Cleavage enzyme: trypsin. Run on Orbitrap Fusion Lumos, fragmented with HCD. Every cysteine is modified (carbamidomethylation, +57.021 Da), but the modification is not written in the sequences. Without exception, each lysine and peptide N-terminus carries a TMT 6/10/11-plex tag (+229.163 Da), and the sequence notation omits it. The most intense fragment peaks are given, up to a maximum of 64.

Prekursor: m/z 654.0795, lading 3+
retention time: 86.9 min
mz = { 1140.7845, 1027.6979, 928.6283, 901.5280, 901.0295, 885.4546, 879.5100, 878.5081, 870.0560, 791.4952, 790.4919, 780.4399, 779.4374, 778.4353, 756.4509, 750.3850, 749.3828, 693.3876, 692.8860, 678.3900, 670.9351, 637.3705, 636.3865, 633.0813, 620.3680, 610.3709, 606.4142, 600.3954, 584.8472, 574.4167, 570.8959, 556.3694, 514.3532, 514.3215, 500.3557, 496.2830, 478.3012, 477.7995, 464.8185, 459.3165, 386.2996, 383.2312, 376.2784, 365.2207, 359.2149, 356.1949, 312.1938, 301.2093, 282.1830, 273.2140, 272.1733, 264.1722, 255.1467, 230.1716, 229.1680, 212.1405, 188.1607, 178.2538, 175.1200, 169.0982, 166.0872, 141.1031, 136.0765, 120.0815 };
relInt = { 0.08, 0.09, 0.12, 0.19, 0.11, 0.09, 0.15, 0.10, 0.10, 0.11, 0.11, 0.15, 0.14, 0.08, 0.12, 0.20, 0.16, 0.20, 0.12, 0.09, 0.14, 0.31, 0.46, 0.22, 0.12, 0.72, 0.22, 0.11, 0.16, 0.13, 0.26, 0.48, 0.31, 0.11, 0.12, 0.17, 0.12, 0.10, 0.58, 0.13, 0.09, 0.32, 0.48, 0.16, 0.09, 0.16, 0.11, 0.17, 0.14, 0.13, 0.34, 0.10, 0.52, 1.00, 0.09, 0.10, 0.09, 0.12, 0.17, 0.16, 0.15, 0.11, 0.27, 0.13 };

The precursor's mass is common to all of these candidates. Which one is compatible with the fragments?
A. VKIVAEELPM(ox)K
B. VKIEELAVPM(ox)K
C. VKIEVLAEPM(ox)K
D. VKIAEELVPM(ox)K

C = VKIEVLAEPM(ox)K. b and y ions matched in the spectrum: 3 for A, 5 for B, 10 for C and 3 for D.

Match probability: 99%
Peak labels:
230.1716: intact tag
376.2784: y1+
459.3165: y2-CH4SO+
464.8185: b4++
514.3532: b5++
556.3694: y3-CH4SO+
570.8959: b6++
606.4142: b7++
620.3680: y3+
670.9351: b8++
756.4509: y5-CH4SO+
928.6283: b4+
1027.6979: b5+
1140.7845: b6+